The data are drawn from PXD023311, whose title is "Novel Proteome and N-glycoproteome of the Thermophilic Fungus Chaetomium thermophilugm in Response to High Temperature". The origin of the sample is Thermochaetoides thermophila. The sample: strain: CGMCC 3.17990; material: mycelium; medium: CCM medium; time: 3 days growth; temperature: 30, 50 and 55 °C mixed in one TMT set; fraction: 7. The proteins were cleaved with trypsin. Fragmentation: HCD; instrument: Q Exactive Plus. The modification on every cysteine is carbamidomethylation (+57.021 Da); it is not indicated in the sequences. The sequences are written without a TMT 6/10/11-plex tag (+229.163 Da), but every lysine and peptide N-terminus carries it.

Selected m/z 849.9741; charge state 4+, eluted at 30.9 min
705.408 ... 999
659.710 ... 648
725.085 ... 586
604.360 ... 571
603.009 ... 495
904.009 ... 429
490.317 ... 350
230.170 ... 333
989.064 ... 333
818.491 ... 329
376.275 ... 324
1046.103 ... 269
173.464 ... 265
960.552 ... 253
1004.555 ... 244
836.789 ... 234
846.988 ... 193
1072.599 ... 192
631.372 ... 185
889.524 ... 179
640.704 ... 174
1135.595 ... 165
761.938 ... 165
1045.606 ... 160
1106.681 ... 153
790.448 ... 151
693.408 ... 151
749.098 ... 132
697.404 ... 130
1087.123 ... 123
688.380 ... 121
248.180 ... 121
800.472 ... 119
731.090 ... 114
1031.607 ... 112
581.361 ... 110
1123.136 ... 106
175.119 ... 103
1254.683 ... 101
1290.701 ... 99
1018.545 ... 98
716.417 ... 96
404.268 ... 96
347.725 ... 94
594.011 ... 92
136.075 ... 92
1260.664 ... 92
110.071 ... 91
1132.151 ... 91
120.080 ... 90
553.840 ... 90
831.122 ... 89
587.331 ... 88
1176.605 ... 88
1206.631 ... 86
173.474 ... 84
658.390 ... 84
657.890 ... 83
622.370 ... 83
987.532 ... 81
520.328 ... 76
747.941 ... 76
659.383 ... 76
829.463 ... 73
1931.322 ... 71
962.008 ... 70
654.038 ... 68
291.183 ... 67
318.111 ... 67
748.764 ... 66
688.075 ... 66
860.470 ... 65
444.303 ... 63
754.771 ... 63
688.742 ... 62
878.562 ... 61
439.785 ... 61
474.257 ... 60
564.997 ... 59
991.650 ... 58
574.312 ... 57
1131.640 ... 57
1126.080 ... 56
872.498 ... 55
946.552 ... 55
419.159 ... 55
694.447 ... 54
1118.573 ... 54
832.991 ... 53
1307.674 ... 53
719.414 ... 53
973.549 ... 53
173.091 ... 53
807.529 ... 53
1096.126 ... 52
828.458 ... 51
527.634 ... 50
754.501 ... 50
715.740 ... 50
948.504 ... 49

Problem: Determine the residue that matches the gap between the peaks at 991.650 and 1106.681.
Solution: The residue matching the gap of 115.031 is aspartate (D), residue mass 115.027.

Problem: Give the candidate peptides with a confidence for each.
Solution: TIHILAIDHAAHGLNIGLTAMN[Deamidated]ALTNNK, 99%

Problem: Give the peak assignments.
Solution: 110.071 [H immonium], 173.091 [internal-TA], 230.170 [whole tag], 291.183 [b3^2+], 318.111 [internal-AMN[Deamidated]], 347.725 [b4^2+], 376.275 [y1], 404.268 [b5^2+], 419.159 [internal-TAMN[Deamidated]], 439.785 [b6^2+], 444.303 [b2], 490.317 [y2], 553.840 [b8^2+], 564.997 [b14^3+], 581.361 [b3], 587.331 [y3-NH3], 603.009 [b15^3+], 604.360 [y3], 622.370 [b9^2+], 640.704 [b16^3+], 657.890 [b10^2+], 658.390 [b10^2+ M+1], 659.710 [b17^3+], 688.380 [y4-NH3], 693.408 [b11^2+], 694.447 [b4], 697.404 [b18^3+], 705.408 [y4], 731.090 [b19^3+], 754.771 [b20^3+], 761.938 [b12^2+], 790.448 [b13^2+], 800.472 [y5-H2O], 807.529 [b5], 818.491 [y5], 836.789 [b22^3+], 846.988 [b14^2+], 860.470 [b23^3+], 872.498 [y6-NH3], 878.562 [b6], 889.524 [y6], 904.009 [b15^2+], 960.552 [b16^2+], 987.532 [y7-NH3], 989.064 [b17^2+], 991.650 [b7], 1004.555 [y7], 1045.606 [b18^2+], 1046.103 [b18^2+ M+1], 1087.123 [b19-H2O^2+], 1096.126 [b19^2+], 1106.681 [b8], 1118.573 [y8-NH3], 1123.136 [b20-NH3^2+], 1131.640 [b20^2+], 1132.151 [b20^2+ M+1], 1135.595 [y8], 1206.631 [y9], 1254.683 [b22^2+], 1307.674 [y10]

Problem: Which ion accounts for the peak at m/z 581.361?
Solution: The signal at m/z 581.361 is annotated b3: the first 3 residues (TIH), charge 1+.

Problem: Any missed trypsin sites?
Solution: There are none.

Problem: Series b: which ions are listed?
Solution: b2, b3, b4, b5, b6, b7, b8, b9, b10, b11, b12, b13, b14, b15, b16, b17, b18, b19, b20, b22 and b23.

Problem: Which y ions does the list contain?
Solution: y1, y2, y3, y4, y5, y6, y7, y8, y9 and y10.